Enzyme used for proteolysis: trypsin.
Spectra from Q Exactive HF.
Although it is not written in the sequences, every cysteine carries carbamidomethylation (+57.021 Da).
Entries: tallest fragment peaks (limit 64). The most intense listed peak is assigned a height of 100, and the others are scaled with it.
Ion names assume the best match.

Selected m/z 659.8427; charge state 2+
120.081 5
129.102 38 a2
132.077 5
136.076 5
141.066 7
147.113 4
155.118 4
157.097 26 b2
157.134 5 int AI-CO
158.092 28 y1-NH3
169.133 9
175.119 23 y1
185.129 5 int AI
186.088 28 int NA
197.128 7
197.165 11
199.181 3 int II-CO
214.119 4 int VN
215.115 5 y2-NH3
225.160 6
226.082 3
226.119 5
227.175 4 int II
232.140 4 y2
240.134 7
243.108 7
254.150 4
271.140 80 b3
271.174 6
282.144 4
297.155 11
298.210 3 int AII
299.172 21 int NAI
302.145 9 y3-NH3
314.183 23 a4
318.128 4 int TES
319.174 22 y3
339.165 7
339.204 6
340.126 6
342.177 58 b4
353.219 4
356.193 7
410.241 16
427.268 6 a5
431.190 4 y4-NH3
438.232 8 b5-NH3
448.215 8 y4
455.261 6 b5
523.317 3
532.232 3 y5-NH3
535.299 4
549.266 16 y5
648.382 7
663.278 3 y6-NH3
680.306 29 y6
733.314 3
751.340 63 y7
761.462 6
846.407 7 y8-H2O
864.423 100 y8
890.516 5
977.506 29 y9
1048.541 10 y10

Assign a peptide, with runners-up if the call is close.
{"GVNAIIAMTESGR": "99%"}

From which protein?
Pyruvate kinase (pykA, B4EVU2, Proteus mirabilis), residues 378 to 390.

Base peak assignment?
m/z 864.423 is identified as y8, representing the last 8 residues (IAMTESGR), charge 1+.